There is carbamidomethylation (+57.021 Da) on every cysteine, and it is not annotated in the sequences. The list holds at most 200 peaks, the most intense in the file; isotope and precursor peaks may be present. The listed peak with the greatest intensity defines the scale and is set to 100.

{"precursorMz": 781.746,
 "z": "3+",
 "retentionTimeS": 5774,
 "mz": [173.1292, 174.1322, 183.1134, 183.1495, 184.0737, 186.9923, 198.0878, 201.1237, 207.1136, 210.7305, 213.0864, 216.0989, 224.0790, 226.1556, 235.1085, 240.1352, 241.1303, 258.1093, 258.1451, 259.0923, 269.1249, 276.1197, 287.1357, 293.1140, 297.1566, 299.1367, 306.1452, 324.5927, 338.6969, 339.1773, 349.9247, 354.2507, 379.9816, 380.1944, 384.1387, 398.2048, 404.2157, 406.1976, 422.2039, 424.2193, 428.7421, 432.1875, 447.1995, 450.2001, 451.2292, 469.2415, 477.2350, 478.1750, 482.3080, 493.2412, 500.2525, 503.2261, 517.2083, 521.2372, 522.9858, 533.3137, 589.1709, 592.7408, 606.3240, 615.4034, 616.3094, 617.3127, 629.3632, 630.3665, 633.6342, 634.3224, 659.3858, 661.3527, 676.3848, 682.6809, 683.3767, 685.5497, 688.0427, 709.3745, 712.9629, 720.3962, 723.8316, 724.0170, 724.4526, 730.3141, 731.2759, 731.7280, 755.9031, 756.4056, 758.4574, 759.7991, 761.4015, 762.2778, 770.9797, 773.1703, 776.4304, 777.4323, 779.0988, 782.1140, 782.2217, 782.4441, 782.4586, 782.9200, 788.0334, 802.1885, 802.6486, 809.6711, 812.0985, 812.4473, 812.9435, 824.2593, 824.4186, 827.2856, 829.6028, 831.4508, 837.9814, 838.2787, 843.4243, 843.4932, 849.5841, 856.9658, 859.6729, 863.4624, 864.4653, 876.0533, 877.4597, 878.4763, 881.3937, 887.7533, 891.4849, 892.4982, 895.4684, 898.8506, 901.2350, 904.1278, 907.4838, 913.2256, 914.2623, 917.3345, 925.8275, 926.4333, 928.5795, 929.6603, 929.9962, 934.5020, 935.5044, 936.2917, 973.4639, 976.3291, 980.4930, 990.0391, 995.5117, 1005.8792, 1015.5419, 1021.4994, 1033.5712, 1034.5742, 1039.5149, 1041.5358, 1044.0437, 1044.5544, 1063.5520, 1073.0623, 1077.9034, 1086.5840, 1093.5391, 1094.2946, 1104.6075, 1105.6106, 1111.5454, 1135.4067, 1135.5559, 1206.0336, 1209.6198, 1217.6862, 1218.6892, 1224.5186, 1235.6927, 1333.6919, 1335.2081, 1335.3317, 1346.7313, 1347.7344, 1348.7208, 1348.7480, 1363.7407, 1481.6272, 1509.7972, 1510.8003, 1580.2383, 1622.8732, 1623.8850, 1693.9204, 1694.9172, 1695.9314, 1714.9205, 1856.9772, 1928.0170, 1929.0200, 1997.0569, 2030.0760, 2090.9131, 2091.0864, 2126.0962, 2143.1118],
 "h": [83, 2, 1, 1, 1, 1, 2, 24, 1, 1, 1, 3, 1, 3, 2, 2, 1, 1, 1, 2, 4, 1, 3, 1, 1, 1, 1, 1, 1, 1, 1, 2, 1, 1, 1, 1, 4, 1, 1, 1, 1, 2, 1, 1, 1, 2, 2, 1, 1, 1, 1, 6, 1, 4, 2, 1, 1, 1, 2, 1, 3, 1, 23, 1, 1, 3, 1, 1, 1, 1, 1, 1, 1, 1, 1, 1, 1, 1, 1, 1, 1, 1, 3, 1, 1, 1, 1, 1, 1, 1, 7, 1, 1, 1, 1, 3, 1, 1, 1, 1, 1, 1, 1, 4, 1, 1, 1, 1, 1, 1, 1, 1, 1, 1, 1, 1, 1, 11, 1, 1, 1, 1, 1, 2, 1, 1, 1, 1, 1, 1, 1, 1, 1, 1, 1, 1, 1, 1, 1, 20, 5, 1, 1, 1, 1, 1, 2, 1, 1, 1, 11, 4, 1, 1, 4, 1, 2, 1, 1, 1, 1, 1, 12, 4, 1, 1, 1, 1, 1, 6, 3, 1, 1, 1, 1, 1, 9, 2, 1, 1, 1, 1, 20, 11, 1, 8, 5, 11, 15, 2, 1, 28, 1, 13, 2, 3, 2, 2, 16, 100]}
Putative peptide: TVGGTAYAIYELAVASFPKKQE
Confidence: 0.99
Modifications: none
Chemical formula: C108H167N25O33
Monoisotopic mass: 2342.2158 Da
Matched intensity: 75%
Backbone bonds with an ion: 17 of 21
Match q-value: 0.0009
Protein match: Cytochrome c oxidase subunit 7A2, mitochondrial (COX7A2, P14406)
Protein's organism: Homo sapiens
Precursor neutral mass: 2342.216 Da
Order taken from the database: T1-V2, G4-T5, P18-K19, Q21-E22
Interpreted peaks: 276.1197 (y2), 404.2157 (y3), 629.3632 (y5), 776.4304 (y6), 863.4624 (y7), 934.5020 (y8), 1033.5712 (y9), 1104.6075 (y10), 1217.6862 (y11), 1346.7313 (y12), 1509.7972 (y13), 1622.8732 (y14), 1693.9204 (y15), 1856.9772 (y16), 1928.0170 (y17), 2143.1118 (y20), 201.1237 (b2), 258.1451 (b3), 258.1093 (y2-18), 259.0923 (y2-17), 2126.0962 (y20-17), 1063.5520 (y20-17^2), 183.1134 (b2-18), 240.1352 (b3-18), 297.1566 (b4-18), 398.2048 (b5-18), 469.2415 (b6-18), 173.1292 (a2), 198.0878 (int. GGT-18), 207.1136 (int. AY-28), 216.0989 (int. GGT), 226.1556 (int. PK), 235.1085 (int. AY), 287.1357 (int. GGTA), 293.1140 (int. YE), 306.1452 (int. AYA), 354.2507 (int. PKK), 406.1976 (int. IYE), 477.2350 (int. AIYE), 482.3080 (int. PKKQ), 174.1322 (a2 iso1), 630.3665 (y5 iso1), 777.4323 (y6 iso1), 864.4653 (y7 iso1), 935.5044 (y8 iso1), 1034.5742 (y9 iso1), 1105.6106 (y10 iso1), 1218.6892 (y11 iso1), 1347.7344 (y12 iso1), 1348.7480 (y12 iso2), 1510.8003 (y13 iso1), 1623.8850 (y14 iso1), 1694.9172 (y15 iso1), 1695.9314 (y15 iso2)

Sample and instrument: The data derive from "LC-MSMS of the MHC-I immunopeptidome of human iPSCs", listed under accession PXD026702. The analysed material came from Homo sapiens. Digestion protocol: none (no protease). The mass spectrometer was Q Exactive HF.